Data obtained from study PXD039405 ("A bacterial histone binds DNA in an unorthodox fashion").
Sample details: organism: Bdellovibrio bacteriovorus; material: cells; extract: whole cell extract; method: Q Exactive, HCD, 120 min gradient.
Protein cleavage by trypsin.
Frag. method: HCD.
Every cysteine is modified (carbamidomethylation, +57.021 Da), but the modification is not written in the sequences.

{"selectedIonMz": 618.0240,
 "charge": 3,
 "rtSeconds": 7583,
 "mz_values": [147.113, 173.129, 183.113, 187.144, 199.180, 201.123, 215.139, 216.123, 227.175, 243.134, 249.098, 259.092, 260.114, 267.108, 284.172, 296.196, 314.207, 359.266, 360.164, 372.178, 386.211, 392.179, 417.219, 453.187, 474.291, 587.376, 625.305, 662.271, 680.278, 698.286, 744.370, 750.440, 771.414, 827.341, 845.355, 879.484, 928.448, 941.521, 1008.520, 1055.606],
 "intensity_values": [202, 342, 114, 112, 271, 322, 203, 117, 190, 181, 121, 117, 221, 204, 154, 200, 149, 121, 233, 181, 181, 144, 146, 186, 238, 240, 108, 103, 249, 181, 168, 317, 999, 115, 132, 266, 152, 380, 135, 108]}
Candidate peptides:
#1 VTIILEELGLPYNLHK, probability 90%
Mods: none
Molecular formula: C87H142N20O24
Calculated monoisotopic mass: 1851.0506 Da
Error: -0.2 ppm
Matched intensity: 40%
Cleavages seen: 6 of 15
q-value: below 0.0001
Protein match: Glutathione S-transferase family protein (Bd2066, Q6MLE5)
Location: 51-66
Taxon: Bdellovibrio bacteriovorus
Measured neutral mass: 1851.050 Da
Order taken from the database: V1-T2, I4-L8, G9-L10, P11-L14
Labelled peaks: 147.11 y1; 284.17 y2; 771.41 y6; 386.21 y6^2+; 941.52 y8; 201.12 b2; 314.21 b3; 183.11 b2-H2O; 296.20 b3-H2O; 173.13 a2; 372.18 LEE internal; 625.31 PYNLH internal
Looks chimeric with: EHWSGTFEEYLDLVK [z=3] - 267.11 b2; 359.27 y3; 453.19 b3; 474.29 y4; 587.38 y5; 698.29 b6; 750.44 y6; 845.36 b7; 879.48 y7; 1008.52 y8